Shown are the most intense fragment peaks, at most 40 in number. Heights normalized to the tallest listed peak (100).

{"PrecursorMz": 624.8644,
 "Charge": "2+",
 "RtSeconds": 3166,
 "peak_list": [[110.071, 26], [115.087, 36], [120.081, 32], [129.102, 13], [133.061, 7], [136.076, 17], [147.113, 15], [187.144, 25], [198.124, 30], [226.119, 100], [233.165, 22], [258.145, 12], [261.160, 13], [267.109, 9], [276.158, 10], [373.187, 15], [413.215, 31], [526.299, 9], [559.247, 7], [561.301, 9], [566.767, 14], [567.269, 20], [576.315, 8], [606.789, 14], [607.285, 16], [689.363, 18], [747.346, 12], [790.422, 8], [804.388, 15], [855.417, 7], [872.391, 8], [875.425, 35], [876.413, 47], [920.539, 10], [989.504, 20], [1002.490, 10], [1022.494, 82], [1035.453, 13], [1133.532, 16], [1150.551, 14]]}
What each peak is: y1 at 147.113; y8 at 920.539; y1-H2O at 129.102; imm. Y at 136.076
Proposed sequence: LSQELLAAYIK (60%) or LVVFDTSLQVK (10%)
Measured neutral mass: 1247.714 Da

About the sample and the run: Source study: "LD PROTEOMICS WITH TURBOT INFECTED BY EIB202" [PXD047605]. The sample originates from Scophthalmus maximus. Conditions of this sample: material: liver lipid droplets; time: 48 hours post-injection; treatment: PBS injection (control). The digest was prepared with trypsin. Instrument: Q Exactive HF (fragmentation by HCD).